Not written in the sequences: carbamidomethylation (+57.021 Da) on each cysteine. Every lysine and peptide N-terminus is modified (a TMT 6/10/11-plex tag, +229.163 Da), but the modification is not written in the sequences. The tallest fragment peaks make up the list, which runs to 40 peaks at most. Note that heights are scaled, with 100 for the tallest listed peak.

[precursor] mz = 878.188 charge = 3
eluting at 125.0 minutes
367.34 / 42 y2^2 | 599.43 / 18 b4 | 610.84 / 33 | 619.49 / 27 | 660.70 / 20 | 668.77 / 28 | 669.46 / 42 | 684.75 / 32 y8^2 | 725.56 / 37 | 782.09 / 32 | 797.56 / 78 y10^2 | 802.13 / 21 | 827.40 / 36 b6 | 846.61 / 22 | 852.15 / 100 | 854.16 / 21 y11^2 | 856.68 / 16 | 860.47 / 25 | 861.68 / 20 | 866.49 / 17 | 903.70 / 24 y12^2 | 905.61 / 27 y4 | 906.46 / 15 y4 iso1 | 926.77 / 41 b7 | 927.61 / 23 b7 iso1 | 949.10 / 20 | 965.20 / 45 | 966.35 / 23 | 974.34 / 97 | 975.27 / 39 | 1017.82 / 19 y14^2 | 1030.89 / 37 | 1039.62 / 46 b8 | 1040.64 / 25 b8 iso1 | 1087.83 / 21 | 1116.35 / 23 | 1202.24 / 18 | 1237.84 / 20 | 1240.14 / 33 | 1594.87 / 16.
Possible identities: {"VAAQLDVLPETFTLGDKK": 0.90}
Modifications: only the fixed ones | Molecular formula: C112[13C]12H205N24[15N]3O34 | Bond coverage: 7 of 17 | Species: Homo sapiens | Measured neutral mass: 2631.542 Da | Termini: one end was not made by the enzyme | Order taken from the database: V1-Q4, L5-D6, P9-E10, T11-L14, G15-D16

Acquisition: The sample was sourced from Homo sapiens. The sample: fraction: 18. The proteins had been digested by trypsin. Acquisition details: instrument Orbitrap Fusion Lumos, fragmentation CID. Expect fragment mass errors of up to 0.5 m/z.